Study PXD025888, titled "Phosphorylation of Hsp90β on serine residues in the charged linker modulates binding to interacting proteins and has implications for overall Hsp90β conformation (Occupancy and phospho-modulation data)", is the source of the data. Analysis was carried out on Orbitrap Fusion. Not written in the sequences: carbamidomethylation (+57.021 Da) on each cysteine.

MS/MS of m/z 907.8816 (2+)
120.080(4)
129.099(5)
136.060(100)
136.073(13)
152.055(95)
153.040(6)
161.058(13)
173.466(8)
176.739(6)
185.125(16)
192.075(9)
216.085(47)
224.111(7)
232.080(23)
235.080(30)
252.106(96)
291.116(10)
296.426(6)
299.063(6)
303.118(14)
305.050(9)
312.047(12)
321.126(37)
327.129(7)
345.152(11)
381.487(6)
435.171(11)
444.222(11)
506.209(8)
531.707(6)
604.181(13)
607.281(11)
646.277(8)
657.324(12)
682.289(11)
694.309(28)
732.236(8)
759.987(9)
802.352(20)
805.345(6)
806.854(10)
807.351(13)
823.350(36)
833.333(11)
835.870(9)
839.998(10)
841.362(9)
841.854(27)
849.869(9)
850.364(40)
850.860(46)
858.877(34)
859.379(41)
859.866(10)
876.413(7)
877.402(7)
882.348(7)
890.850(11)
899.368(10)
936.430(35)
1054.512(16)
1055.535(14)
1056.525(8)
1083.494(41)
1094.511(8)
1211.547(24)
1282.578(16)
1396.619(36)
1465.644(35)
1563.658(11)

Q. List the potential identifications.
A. NHS(ph)NAQFIESYVCR(+10)
How sure: 0.99

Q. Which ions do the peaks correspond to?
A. b2 (252.106), y13++ (850.860), y8 (1083.494), precursor-H3PO4++ isotope (859.379), b3-H3PO4 (321.126), y6 (823.350), y11 (1396.619), y7 (936.430), y12-H3PO4 (1465.644), precursor-H3PO4++ (858.877), b2-NH3 (235.080), y5 (694.309), y13-H2O++ (841.854), y9 (1211.547), y1 (185.125), y10 (1282.578), Imm-Y (136.073), b5 (604.181), y12 (1563.658), b4-H3PO4 (435.171), y2 (345.152), y4 (607.281), y3 (444.222), precursor-NH3++ (899.368), precursor-H3PO4++ 2nd isotope (859.866), b5-H3PO4 (506.209), b6 (732.236), a2 (224.111), y6-H2O (805.345), Imm-F (120.080)